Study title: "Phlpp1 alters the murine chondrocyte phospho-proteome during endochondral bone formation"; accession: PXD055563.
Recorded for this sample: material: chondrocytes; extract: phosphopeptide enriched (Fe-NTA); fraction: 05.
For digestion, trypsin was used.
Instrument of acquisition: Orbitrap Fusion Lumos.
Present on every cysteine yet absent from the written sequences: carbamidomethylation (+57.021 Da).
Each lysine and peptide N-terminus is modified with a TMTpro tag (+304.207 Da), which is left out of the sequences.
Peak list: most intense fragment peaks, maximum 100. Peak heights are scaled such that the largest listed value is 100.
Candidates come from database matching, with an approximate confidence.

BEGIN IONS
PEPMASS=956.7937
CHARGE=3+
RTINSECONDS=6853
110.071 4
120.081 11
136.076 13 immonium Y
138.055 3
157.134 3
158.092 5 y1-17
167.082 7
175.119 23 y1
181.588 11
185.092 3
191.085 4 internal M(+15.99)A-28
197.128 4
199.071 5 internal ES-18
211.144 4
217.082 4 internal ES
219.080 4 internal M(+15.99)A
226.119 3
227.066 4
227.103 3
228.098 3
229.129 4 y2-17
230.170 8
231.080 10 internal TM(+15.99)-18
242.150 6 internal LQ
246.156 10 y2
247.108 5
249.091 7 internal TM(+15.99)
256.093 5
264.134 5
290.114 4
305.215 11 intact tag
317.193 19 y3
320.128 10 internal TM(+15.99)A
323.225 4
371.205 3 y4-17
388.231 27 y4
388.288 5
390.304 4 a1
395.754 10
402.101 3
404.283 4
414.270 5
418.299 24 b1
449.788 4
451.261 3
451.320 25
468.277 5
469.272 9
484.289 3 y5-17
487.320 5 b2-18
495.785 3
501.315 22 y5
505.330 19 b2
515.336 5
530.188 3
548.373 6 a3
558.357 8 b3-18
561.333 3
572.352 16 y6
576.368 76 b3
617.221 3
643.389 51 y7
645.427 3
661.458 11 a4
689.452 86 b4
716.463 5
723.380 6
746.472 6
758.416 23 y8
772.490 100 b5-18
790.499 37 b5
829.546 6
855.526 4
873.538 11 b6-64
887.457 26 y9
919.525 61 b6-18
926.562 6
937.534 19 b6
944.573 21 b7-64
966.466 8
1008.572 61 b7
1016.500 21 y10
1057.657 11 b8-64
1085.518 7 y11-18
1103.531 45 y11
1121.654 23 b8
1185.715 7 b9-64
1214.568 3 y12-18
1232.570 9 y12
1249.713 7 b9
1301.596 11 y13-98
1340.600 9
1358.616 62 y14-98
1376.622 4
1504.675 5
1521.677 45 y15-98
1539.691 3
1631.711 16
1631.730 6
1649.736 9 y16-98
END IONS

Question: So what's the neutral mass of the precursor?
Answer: With 1.00728 as the proton mass, (m/z − 1.00728) × 3 = 2867.359 Da.

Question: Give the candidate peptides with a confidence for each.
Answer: LSAITM(+15.99)ALQYGS(+79.97)ESEEDAALAAAR (near certain, 99%)

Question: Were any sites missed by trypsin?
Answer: Count: 0.

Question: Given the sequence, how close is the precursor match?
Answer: Taking 956.7934 as the calculated m/z, the error equals +0.3 ppm.

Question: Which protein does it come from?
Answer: Protein polybromo-1 (Pbrm1, Q8BSQ9), residues 342 to 365.